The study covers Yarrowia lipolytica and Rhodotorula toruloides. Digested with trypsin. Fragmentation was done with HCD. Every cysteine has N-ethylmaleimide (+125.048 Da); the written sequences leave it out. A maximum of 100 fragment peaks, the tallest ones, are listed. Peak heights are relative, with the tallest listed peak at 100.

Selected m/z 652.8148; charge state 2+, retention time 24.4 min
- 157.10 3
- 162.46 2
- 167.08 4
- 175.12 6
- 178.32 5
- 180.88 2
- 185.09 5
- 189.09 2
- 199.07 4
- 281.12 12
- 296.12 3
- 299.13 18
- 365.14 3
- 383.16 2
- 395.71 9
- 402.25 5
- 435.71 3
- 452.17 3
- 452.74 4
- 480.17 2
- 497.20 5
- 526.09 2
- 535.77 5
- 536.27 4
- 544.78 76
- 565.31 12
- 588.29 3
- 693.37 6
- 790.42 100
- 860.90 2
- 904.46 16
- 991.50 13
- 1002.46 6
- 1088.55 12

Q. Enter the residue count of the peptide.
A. It contains 11 residues.

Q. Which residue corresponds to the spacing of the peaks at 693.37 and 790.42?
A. Delta = 97.05; match: proline (P) (residue mass 97.05).

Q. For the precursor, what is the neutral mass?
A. That works out to 1303.615 Da: (m/z − 1.00728) × 2.

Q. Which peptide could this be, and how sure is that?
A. ESPSNPQYQVR (99%)

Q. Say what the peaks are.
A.
157.10: internal SP-CO
167.08: internal SP-H2O
175.12: y1
185.09: internal SP
189.09: a2
199.07: b2-H2O
281.12: internal PSN-H2O
296.12: b3-H2O
299.13: internal PSN
383.16: b4-H2O
395.71: y6 2+
402.25: y3
452.74: y7 2+
497.20: b5-H2O
535.77: y9-H2O 2+
536.27: y9-NH3 2+
544.78: y9 2+
565.31: y4
588.29: y10 2+
693.37: y5
790.42: y6
904.46: y7
991.50: y8
1088.55: y9

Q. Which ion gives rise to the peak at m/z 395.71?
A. Peak m/z 395.71 -> y6 2+: the last 6 residues (PQYQVR), charge 2+.